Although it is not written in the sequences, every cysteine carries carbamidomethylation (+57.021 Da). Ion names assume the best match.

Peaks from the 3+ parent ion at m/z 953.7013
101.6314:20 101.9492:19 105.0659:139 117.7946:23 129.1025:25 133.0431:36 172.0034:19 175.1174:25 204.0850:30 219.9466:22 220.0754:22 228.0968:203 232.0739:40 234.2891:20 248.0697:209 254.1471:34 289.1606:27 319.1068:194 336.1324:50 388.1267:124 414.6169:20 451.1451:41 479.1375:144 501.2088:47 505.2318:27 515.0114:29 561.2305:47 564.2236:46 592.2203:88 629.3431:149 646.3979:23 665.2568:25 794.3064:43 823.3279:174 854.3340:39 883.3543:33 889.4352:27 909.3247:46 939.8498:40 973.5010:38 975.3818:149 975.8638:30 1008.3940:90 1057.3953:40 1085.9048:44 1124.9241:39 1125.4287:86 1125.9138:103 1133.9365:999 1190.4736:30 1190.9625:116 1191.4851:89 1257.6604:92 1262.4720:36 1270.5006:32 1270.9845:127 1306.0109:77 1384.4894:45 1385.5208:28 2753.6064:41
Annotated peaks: y1 = 175.1174 | y2 = 289.1606 | y4 = 505.2318 | y5 = 665.2568 | y6 = 794.3064 | y7 = 909.3247 | y8 = 1008.3940 | y11 = 1384.4894 | y16++ = 939.8498 | y20++ = 1133.9365 | y21++ = 1190.4736 | y22++ = 1270.5006 | y23++ = 1306.0109 | b2 = 248.0697 | b3 = 319.1068 | b4 = 479.1375 | b5 = 592.2203 | b18++ = 975.3818 | y20-H2O++ = 1124.9241 | y20-NH3++ = 1125.4287 | a2 = 220.0754 | a5 = 564.2236 | internal CA = 232.0739 | internal PGYAGD = 561.2305 | immonium C(cam) = 133.0431
Ranking:
#1 SCACLPGYAGDGHQCTDVDECSENR selected as M+1	90%
PTMs: only the fixed ones
Intensity explained: 55%
Cleavages seen: 13 of 24
Protein match: Nidogen-2 (NID2, Q14112)
Location: 876-900
Measured neutral mass: 2858.082 Da (M+1 peak)

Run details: The sample originates from Homo sapiens. Recorded for this sample: fraction: 07. The peptide ions were fragmented by HCD.